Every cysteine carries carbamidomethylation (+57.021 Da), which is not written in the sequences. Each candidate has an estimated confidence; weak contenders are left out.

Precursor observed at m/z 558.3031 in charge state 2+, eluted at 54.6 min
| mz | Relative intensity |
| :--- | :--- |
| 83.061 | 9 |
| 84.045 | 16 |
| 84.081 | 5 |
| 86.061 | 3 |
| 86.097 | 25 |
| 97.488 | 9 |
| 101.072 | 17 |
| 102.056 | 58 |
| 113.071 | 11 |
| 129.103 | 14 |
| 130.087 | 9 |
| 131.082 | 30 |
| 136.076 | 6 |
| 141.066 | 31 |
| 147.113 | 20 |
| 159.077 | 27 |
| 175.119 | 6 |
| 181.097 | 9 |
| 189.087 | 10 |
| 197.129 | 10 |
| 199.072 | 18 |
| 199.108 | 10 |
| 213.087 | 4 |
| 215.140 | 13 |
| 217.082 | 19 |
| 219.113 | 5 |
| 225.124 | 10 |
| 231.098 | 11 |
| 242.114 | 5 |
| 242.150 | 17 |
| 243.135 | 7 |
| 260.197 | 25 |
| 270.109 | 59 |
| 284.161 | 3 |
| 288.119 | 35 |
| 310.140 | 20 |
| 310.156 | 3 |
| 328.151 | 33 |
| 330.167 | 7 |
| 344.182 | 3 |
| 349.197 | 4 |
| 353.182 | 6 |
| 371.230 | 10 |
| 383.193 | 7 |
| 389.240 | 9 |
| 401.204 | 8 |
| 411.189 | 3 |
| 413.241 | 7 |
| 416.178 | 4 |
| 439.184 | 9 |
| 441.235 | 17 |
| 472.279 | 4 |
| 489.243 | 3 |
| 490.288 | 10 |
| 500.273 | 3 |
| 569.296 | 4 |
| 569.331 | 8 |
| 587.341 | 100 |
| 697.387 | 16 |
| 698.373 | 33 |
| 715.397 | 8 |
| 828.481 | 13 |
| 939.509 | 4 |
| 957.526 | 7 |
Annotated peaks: 587.341 (y5), 270.109 (b3-H2O), 102.056 (immonium E), 288.119 (b3), 698.373 (y6-NH3), 328.151 (int(PTE)), 141.066 (b2-H2O), 131.082 (a2), 159.077 (b2), 260.197 (y2), 86.097 (immonium L/I), 310.140 (int(PTE-H2O)), 147.113 (y1), 217.082 (int(SE)), 199.072 (int(SE-H2O)), 441.235 (int(PTEL)), 242.150 (int(LQ)), 101.072 (immonium Q), 697.387 (y6-H2O), 84.045 (immonium E-H2O), 129.103 (y1-H2O), 215.140 (int(EL-CO)), 828.481 (y7), 231.098 (int(TE)), 189.087 (int(SE-CO)), 199.108 (int(PT)), 490.288 (y4), 371.230 (y3-H2O), 225.124 (int(EL-H2O)), 389.240 (y3), 130.087 (y1-NH3), 181.097 (int(PT-H2O)), 569.331 (y5-H2O), 401.204 (b4), 715.397 (y6), 243.135 (int(EL)), 957.526 (y8), 330.167 (int(SEL)), 383.193 (b4-H2O), 84.081 (immonium K-NH3), 213.087 (int(TE-H2O)), 472.279 (y4-H2O), 939.509 (y8-H2O), 349.197 (y6-H2O++), 344.182 (int(TEL))
First choice: ASELQPTELK
P(correct): 99%
Lower-ranked matches: none in contention
Calculated monoisotopic mass: 1114.5870 Da
Error: +4.2 ppm
Share of listed intensity explained: 88%
Cleavages seen: 8 of 9
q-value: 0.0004
Neutral mass: 1114.592 Da
Residues the ladder does not order: A1-S2

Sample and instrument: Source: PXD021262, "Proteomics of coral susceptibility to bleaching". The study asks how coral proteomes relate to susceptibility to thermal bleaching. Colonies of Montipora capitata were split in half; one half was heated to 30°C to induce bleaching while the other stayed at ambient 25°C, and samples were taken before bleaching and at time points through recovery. Sample conditions: organism: Montipora capitata; material: coral tissue and skeletal matrix. The protease here was trypsin. Fragmentation by HCD; spectra measured on Q Exactive.